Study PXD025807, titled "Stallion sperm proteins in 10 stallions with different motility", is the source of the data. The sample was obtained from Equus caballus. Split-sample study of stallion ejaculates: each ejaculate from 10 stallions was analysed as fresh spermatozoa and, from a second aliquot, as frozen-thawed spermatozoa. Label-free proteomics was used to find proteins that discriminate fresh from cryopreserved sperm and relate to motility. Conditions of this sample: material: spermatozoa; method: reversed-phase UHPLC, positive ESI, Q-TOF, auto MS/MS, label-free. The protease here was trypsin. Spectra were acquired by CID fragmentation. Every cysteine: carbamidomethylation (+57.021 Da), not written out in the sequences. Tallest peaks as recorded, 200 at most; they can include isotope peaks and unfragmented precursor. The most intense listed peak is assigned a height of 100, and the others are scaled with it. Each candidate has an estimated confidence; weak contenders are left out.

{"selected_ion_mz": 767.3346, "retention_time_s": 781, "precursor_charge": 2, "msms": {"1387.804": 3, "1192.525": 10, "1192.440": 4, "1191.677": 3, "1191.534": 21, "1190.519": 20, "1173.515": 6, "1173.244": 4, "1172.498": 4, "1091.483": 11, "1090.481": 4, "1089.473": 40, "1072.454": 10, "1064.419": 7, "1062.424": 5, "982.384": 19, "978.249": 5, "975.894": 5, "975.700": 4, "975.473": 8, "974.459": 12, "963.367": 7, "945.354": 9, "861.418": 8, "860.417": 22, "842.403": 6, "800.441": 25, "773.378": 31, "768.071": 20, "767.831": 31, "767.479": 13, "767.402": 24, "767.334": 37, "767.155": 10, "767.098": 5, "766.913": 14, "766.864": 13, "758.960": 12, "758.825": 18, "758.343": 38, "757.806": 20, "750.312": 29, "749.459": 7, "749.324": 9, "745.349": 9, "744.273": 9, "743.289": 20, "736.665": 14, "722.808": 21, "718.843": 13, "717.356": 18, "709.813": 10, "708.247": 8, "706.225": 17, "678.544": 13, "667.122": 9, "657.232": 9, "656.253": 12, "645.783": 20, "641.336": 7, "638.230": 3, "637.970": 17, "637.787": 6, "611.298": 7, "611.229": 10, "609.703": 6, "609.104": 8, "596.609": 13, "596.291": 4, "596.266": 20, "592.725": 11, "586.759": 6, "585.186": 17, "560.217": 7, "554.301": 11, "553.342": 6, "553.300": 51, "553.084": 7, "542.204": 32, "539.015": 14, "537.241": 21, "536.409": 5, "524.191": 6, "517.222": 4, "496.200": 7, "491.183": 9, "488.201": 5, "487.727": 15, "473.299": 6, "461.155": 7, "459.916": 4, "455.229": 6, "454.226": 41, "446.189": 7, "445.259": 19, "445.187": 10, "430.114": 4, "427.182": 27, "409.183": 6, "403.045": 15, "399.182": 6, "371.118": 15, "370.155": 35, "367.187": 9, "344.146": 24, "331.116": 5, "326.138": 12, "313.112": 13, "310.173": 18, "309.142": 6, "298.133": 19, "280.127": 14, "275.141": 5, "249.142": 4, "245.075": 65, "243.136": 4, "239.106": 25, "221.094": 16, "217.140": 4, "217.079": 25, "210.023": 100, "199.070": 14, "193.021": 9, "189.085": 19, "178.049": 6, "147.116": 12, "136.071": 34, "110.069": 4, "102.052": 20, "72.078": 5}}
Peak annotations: 245.075 = b(2)+ | 553.300 = y(5)+ | 454.226 = y(4)+ | 1089.473 = y(10)+ | 758.343 = precursor-H2O++ | 767.334 = precursor++ | 542.204 = b(5)-H2O+ | 773.378 = y(7)+ | 767.831 = precursor++ isotope | 427.182 = b(4)-H2O+ | 217.079 = a(2)+ | 344.146 = b(3)+ | 860.417 = y(8)+ | 1190.519 = y(11)+ | 743.289 = b(7)-H2O+ | 310.173 = y(2)+ | 758.825 = precursor-NH3++ | 487.727 = y(9)++ | 656.253 = b(6)-H2O+ | 326.138 = b(3)-H2O+ | 147.116 = y(1)+ | 974.459 = y(9)+ | 554.301 = y(5)+ isotope | 445.187 = b(4)+ | 1072.454 = y(10)-NH3+ | 657.232 = b(6)-NH3+ | 744.273 = b(7)-NH3+ | 861.418 = y(8)+ isotope | 560.217 = b(5)+ | 446.189 = b(4)+ isotope | 963.367 = b(9)-H2O+ | 455.229 = y(4)+ isotope | 586.759 = y(11)-H2O++ | 842.403 = y(8)-H2O+ | 1173.515 = y(11)-NH3+ | 72.078 = imm(V) | 1062.424 = b(10)-H2O+ | 1090.481 = y(10)+ isotope | 1172.498 = y(11)-H2O+
Best hit: EDVTDNSGYVSGYK (confidence 99%)
Modified residues: none
Chemical formula: C65H96N16O27
Mass error: -5.5 ppm
Matched intensity: 39%
Bonds covered: 10 of 13
From protein: Tubulin polymerization promoting protein family member 2 (TPPP2, A0A9L0TT02)
Order not fixed by the main ion series: E1-D2, G8-Y9, S11-G12